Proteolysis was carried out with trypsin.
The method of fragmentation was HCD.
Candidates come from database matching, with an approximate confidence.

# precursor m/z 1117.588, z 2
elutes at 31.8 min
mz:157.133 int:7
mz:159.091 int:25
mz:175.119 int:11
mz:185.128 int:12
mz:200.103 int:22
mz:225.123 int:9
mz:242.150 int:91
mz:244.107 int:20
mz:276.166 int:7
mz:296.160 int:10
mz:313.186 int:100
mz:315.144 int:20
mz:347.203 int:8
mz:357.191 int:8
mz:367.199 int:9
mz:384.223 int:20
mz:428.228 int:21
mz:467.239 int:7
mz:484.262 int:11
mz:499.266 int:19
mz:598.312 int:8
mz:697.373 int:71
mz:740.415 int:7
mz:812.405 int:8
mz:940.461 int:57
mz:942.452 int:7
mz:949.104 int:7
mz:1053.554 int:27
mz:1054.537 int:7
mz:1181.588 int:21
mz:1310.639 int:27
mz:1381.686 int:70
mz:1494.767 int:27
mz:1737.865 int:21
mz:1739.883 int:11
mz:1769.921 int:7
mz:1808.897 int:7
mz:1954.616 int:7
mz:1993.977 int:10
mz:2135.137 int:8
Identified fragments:
  175.119 y1 +R
  276.166 y2 +T
  347.203 y3 +A
  484.262 y4 +H
  598.312 y5 +N
  697.373 y6 +V
  812.405 y7 +D
  940.461 y9 +GA
  1181.588 y11 +QI
  1310.639 y12 +E
  1381.686 y13 +A
  1494.767 y14 +I
  1737.865 y16 +GW
  1808.897 y17 +A
  242.150 b2 +IQ
  313.186 b3 +A
  740.415 b7
  467.239 y4-17
  225.123 b2-17
  296.160 b3-17
  157.133 internal AL-28
  185.128 internal AL
  200.103 internal QA
  244.107 internal GW
  315.144 internal AGW
  357.191 internal GWI
  384.223 internal QALA
  428.228 internal LAGW
  159.091 imm(W)
Shortlist: {"IQALAGWIAEQIGADVNHATR": "99%"}
PTMs: none | Monoisotopic mass: 2233.1604 Da